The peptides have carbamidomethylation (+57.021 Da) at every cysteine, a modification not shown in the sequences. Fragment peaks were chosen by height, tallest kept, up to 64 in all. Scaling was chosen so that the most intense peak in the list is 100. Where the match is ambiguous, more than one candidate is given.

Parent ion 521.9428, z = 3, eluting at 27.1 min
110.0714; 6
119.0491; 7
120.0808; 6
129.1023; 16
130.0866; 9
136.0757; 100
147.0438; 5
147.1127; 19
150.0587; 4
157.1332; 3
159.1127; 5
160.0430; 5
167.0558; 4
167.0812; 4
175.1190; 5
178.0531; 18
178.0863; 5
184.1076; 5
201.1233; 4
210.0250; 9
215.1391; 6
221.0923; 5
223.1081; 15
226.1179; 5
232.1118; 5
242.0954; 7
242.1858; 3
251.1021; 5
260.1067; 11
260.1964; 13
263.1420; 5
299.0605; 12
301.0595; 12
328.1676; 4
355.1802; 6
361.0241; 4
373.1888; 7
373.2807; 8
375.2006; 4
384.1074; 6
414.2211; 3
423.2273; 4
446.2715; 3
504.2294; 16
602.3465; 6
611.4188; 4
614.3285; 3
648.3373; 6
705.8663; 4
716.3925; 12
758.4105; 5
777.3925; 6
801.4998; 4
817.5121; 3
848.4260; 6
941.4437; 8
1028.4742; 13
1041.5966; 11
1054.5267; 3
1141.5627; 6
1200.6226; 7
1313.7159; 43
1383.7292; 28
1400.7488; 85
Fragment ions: 147.11 = y1 +K, 260.20 = y2 +L, 373.28 = y3 +I, 602.35 = y5 +ND, 716.39 = y6 +N, 1200.62 = y10, 1313.72 = y11 +L, 1400.75 = y12 +S, 251.10 = b2 +YS, 777.39 = b6, 848.43 = b7 +A, 129.10 = y1-H2O, 130.09 = y1-NH3, 242.19 = y2-H2O, 1383.73 = y12-NH3, 223.11 = a2, 201.12 = int. SL, 136.08 = immonium Y
Sequences that fit:
* YSLRQEANNDILK [99%]
Calculated mass: 1562.8053 Da | Mass error: +0.8 ppm | Intensity explained: 57% | Measured neutral mass: 1562.807 Da

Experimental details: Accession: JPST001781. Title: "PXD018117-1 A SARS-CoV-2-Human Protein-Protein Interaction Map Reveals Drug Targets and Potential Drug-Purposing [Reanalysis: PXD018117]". Affinity-purification mass spectrometry was used to map physical interactions between 26 SARS-CoV-2 proteins, used as baits, and human host proteins in cultured human cells, to find druggable host factors. Proteins were subjected to digestion with trypsin. The instrument used was Q Exactive Plus.